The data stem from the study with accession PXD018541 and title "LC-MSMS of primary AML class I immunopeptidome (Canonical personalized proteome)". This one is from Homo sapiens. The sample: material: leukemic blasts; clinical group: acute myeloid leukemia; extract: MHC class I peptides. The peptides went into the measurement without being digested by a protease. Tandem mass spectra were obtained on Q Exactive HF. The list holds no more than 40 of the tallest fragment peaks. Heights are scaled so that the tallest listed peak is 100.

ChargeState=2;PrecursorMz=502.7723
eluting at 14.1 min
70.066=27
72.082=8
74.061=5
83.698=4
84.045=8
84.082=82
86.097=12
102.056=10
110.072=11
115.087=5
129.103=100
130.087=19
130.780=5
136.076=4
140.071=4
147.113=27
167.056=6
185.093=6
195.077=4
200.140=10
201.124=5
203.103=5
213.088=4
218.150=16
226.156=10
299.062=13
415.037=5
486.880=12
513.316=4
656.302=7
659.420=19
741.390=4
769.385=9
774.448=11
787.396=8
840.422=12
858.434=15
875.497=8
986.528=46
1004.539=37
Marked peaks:
* 147.113 = y1 +K
* 218.150 = y2 +A
* 659.420 = y6
* 774.448 = y7 +D
* 875.497 = y8 +T
* 787.396 = b7
* 858.434 = b8 +A
* 129.103 = y1-H2O
* 130.087 = y1-NH3
* 200.140 = y2-H2O
* 201.124 = y2-NH3
* 213.088 = b2-H2O
* 656.302 = b6-H2O
* 769.385 = b7-H2O
* 840.422 = b8-H2O
* 102.056 = a1
* 203.103 = a2
* 1004.539 = p
* 74.061 = imm. T
* 84.045 = imm. E-H2O
* 84.082 = imm. K-NH3
* 86.097 = imm. L/I
Possible peptides:
1. ETDTRALAK - very high
Backbone bonds with an ion: 5 of 8 | Source protein: Transcription factor EC (TFEC, O14948) | Protein's organism: Homo sapiens | Measured neutral mass: 1003.530 Da